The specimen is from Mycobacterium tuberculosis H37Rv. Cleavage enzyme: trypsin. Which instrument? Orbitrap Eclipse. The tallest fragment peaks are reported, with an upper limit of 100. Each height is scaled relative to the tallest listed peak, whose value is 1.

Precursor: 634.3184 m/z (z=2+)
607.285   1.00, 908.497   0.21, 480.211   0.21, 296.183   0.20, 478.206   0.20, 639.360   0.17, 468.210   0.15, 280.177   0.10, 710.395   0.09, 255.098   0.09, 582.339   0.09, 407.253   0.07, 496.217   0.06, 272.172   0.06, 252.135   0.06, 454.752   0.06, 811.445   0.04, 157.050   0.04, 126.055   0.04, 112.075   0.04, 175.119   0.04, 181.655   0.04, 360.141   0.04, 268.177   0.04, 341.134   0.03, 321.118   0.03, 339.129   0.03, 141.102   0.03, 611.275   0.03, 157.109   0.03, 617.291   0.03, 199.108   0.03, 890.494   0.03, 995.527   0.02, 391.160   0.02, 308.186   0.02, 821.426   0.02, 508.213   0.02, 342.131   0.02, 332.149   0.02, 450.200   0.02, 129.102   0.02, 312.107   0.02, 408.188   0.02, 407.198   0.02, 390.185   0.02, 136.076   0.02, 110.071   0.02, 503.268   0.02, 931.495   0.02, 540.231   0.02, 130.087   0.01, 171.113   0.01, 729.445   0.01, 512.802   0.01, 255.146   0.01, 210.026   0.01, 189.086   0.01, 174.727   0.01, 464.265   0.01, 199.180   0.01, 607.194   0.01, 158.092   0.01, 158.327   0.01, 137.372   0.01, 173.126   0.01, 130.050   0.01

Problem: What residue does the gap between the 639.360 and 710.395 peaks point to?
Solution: Taking the difference yields 71.035, in agreement with alanine (A), residue mass 71.037.

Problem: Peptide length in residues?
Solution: The peptide is 13 residues long.

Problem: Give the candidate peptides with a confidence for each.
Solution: (+42.01)-TESPTAGPGGVPR
Estimated confidence: 99%
Other possibilities: none close

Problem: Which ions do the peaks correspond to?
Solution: 908.497 (y(10)) | 639.360 (y(7)) | 710.395 (y(8)) | 255.098 (b(2)-H2O) | 582.339 (y(6)) | 272.172 (y(2)) | 454.752 (y(10)^2) | 811.445 (y(9)) | 175.119 (y(1)) | 360.141 (b(3)) | 611.275 (b(6)-H2O) | 157.109 (y(1)-H2O) | 890.494 (y(10)-H2O) | 995.527 (y(11)) | 342.131 (b(3)-H2O) | 332.149 (a(3)) | 540.231 (b(5)-H2O) | 255.146 (y(2)-NH3) | 158.092 (y(1)-NH3)

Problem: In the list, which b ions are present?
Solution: b3.

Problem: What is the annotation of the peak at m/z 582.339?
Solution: You are looking at y(6) at m/z 582.339, which corresponds to the last 6 residues (PGGVPR), charge 1+.

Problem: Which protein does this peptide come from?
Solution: Leucine--tRNA ligase (leuS, P9WFV1), residues 2 to 14.